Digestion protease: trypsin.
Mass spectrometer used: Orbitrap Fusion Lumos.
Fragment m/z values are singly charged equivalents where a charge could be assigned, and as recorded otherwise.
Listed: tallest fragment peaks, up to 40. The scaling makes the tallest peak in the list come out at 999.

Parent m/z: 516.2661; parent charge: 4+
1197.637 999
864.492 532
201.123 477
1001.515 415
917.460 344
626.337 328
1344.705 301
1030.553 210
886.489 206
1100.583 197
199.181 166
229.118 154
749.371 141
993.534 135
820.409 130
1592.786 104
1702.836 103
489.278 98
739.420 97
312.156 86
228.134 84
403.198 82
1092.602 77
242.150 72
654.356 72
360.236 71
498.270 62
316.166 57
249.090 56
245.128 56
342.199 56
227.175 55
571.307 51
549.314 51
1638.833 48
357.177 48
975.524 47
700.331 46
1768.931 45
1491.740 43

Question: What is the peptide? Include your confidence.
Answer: DLLQTM(ox)FPVDFIHEGKR
Assignment confidence: 0.99

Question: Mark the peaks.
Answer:
1197.637: y10
201.123: a2
1001.515: y8
917.460: y15++
626.337: y5
1344.705: y11
886.489: y7
1100.583: y9
199.181: int. LL-CO
229.118: b2
1592.786: y13
489.278: y4
739.420: y6
312.156: int. PVD
242.150: int. LQ
360.236: y3
249.090: int. TM(ox)
245.128: int. FP
342.199: b3
227.175: int. LL
571.307: b5
700.331: b6-H2O
1491.740: y12